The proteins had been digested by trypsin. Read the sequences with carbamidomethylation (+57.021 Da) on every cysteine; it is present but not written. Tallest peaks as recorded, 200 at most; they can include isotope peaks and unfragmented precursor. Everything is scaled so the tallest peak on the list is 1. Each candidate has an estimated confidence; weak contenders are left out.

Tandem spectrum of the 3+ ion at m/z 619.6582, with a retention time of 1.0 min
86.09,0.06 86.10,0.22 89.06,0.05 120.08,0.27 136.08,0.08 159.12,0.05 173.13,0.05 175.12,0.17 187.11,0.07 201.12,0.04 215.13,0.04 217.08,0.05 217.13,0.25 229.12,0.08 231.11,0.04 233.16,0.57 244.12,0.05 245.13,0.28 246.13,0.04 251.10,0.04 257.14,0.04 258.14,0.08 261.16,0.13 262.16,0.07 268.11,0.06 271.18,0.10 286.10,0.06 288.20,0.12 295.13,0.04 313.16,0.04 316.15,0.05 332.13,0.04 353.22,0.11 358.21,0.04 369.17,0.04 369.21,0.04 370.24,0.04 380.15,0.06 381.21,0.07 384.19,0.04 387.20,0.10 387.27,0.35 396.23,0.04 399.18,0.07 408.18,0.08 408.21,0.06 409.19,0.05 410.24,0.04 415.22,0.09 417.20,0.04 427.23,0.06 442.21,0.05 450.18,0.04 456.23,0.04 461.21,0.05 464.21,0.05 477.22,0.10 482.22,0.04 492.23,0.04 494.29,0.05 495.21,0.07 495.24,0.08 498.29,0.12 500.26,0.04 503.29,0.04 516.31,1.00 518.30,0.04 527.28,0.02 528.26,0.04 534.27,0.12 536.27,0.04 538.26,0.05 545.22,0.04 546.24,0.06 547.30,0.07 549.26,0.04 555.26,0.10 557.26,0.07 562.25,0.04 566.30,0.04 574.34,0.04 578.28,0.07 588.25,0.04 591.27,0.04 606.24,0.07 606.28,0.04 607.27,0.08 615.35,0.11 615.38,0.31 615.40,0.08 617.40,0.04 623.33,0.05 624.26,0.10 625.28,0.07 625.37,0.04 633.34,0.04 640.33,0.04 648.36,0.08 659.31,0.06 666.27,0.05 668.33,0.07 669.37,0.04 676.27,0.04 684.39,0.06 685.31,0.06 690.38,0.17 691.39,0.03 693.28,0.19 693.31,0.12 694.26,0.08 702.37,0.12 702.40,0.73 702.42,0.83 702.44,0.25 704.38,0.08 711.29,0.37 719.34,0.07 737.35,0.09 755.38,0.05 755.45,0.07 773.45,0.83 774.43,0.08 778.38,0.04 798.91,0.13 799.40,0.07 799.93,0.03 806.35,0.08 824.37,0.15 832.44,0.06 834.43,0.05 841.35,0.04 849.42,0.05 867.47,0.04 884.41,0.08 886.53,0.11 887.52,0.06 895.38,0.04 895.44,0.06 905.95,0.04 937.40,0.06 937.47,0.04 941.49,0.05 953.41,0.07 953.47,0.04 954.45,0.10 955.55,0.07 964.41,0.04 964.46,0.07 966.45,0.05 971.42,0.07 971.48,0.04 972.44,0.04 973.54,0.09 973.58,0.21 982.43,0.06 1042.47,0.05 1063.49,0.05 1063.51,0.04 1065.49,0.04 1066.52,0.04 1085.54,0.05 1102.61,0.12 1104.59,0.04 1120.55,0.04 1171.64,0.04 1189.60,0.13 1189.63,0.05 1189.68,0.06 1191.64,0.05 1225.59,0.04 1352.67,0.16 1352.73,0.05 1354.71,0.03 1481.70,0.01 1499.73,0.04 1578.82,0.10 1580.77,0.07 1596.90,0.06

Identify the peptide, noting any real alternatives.
IFPFYSESLASVEVLR, 99%

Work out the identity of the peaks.
y4+ 516.31, y7+ 773.45, y6+ 702.42, a2+ 233.16, internal PFYSES 711.29, y3+ 387.27, y5+ 615.38, internal FP 245.13, Imm-F 120.08, y9+ 973.58, y1+ 175.12, y12+ 1352.67, b2+ 261.16, y14++ 798.91, y2+ 288.20, y10+ 1102.61, y8+ 886.53, internal FPFY 555.26, y2-NH3+ 271.18, y14-H2O+ 1578.82, b6-H2O+ 737.35, Imm-Y 136.08, b7+ 884.41, internal ASV 258.14, internal SV 187.11, y12-NH3++ 668.33, y9-H2O+ 955.55, y7-H2O+ 755.45, Imm-L/I 86.09, y6-H2O+ 684.39, y11+ 1189.63, internal SVE 316.15, internal SE 217.08, b6+ 755.38, b9-H2O+ 1066.52, b3+ 358.21, y3-NH3+ 370.24, y11-H2O+ 1171.64, internal FP isotope 246.13

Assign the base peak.
The signal at m/z 516.31 is annotated y4+: the last 4 residues (EVLR), charge 1+.

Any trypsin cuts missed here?
Count: 0.